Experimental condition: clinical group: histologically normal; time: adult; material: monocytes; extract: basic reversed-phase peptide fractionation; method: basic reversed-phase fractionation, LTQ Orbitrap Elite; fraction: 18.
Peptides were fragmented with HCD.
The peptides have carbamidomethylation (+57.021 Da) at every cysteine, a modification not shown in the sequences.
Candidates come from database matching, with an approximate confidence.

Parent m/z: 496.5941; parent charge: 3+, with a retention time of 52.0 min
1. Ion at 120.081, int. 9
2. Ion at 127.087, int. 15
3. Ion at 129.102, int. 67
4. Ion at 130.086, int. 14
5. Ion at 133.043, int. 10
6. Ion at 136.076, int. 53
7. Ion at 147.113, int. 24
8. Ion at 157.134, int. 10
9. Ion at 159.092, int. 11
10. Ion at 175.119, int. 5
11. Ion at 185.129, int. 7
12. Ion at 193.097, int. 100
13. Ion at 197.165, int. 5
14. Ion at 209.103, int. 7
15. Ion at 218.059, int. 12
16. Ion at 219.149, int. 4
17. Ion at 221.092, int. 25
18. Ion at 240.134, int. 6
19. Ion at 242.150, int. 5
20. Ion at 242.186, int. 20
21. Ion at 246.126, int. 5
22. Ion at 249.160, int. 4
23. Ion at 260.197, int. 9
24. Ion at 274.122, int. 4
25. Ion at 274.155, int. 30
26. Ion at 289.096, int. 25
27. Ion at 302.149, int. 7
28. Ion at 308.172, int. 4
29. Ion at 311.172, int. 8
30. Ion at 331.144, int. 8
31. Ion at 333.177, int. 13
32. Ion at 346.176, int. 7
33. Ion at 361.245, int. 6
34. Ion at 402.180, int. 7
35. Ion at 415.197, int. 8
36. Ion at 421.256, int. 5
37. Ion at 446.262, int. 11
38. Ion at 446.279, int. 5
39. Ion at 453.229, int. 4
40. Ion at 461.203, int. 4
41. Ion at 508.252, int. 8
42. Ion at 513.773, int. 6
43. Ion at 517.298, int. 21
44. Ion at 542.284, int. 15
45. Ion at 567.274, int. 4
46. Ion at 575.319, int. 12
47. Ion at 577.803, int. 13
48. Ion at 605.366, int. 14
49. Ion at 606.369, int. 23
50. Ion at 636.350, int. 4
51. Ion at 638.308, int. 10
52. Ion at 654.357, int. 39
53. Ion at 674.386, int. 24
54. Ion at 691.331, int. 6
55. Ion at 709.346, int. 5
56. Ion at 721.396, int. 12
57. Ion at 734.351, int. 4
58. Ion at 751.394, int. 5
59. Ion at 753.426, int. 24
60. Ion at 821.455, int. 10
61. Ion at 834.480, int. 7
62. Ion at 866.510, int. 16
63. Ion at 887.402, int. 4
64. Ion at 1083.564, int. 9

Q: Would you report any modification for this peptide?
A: No, none to report.

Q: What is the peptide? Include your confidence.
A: GYLAGCLVHALGEK (99%)

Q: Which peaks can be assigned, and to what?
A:
y1: 147.113
y3: 333.177
y4: 446.262
y5: 517.298
y6: 654.357
y7: 753.426
y8: 866.510
y9++: 513.773
y10: 1083.564
y10++: 542.284
y11++: 577.803
b2: 221.092
y1-H2O: 129.102
y1-NH3: 130.086
y6-H2O: 636.350
a2: 193.097
internal LA-CO: 157.134
internal LA: 185.129
internal HA: 209.103
internal GC: 218.059
internal LAG: 242.150
internal CL-CO: 246.126
internal CL: 274.122
internal AGC: 289.096
internal VHA: 308.172
internal GCL: 331.144
internal LAGC: 402.180
internal LVHA: 421.256
immonium C(cam): 133.043
immonium Y: 136.076